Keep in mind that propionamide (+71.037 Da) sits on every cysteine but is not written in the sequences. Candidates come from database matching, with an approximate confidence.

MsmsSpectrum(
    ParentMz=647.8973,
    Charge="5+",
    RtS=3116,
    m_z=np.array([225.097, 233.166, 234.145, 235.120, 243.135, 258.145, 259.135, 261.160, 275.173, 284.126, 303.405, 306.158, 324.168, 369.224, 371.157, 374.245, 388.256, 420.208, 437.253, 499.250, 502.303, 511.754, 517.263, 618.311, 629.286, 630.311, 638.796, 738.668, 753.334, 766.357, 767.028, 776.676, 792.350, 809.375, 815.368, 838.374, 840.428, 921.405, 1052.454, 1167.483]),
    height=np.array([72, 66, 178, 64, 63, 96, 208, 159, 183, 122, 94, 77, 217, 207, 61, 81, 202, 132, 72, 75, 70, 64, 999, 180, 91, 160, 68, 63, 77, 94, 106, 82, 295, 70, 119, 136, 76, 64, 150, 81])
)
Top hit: VSHITFAHEVGHNFGSPHDSGTECTPGESK
Reliability: 90%
Theoretical neutral mass: 3234.4425 Da; Precursor mass error: +2.4 ppm; Backbone bonds with an ion: 10 of 29; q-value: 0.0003; Protein: Disintegrin and metalloproteinase domain-containing protein 10 (ADAM10, O14672); Location: 376-405; Protein's organism: Homo sapiens
Peaks accounted for: 517.263 -> y(5), 792.350 -> y(7), 324.168 -> b(3), 259.135 -> y(5)^2, 618.311 -> y(6), 234.145 -> y(2), 420.208 -> y(4), 284.126 -> internal PGE, 815.368 -> b(23)^3, 306.158 -> b(3)-18, 499.250 -> y(5)-18, 225.097 -> internal SH, 437.253 -> b(4), 921.405 -> y(8), 511.754 -> b(9)^2, 235.120 -> internal PH, 738.668 -> b(21)^3, 371.157 -> internal PGES

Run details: Sample species: Homo sapiens. Proteins were digested with trypsin. Instrument = Q Exactive HF; fragmentation = HCD.